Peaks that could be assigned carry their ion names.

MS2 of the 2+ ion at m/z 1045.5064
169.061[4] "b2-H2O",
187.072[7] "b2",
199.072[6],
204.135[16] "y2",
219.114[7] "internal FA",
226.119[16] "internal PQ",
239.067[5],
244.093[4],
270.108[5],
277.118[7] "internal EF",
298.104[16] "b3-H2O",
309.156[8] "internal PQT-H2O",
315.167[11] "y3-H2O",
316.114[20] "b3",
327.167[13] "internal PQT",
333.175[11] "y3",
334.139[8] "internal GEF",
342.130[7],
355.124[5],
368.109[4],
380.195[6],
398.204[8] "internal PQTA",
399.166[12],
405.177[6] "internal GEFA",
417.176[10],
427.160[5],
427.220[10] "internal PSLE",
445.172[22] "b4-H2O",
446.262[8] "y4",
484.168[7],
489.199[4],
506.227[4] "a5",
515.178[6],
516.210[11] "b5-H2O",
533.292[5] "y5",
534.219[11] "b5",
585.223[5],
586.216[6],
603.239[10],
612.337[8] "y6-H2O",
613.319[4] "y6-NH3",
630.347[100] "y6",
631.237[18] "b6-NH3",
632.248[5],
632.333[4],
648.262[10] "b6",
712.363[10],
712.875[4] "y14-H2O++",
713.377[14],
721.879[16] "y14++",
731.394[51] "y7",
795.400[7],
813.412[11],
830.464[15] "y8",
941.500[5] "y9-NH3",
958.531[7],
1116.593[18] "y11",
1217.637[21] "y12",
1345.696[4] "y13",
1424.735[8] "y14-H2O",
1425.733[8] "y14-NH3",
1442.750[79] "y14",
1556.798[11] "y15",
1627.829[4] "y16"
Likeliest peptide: EGEFANPQTASQVTPSLEGK [99%]
Mods: none
Molecular formula: C89H140N24O34
Error: +0.9 ppm
Matched intensity: 79%
Stretches of unproven order: E1-G2, A10-Q12, G19-K20

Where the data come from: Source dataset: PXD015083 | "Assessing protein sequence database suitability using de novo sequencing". The sample: organism: Leucoraja erinacea (little skate); material: ampullae of Lorenzini hydrogel; extract: tryptic digest, MCX solid phase extraction. The digesting enzyme was trypsin. Fragmentation used: HCD.